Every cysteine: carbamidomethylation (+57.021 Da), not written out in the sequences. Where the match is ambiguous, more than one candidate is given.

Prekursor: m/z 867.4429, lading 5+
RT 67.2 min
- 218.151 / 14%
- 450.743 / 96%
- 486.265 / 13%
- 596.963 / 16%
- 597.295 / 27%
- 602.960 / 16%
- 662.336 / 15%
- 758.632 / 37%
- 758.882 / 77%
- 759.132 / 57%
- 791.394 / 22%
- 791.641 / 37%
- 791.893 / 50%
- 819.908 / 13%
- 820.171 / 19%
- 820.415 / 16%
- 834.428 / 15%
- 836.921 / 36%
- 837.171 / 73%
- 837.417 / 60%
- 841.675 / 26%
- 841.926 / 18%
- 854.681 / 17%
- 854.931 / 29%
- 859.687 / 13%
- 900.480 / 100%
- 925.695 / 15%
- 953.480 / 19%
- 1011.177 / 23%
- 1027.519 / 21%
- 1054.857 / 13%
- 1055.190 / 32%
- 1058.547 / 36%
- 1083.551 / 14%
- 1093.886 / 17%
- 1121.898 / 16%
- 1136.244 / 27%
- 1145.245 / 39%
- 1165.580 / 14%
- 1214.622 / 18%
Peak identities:
218.151  y2 +AK
900.480  y8
450.743  y8^2
486.265  y9^2 +A
1058.547  y10 +S
758.882  y14^2
1083.551  y19^2
1214.622  y21^2 +VY
662.336  b10^2
602.960  b16^3
953.480  b17^2 +V
1011.177  b26^3
1054.857  b27^3 +M
1145.245  b30^3 +LSA
1055.190  b27^3 iso1
Possible sequences:
  YHRLMRVETHPNGGASVVYLHQRDVDMLSAPQQESLAK [strong]
PTMs: none
Theoretical neutral mass: 4332.1644 Da
Mass error: +3.2 ppm
Explained intensity: 43%
Bonds covered: 11 of 37
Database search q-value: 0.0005
Residues the ladder does not order: Y1-H10, P11-S16, V18-Y19, L20-D24, V25-D26, P31-L36, A37-K38

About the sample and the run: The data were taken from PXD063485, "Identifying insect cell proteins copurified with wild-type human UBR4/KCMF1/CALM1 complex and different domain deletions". Sample organism: Trichoplusia ni. Proteins were digested with trypsin. Run on Orbitrap Exploris 480, fragmented with HCD.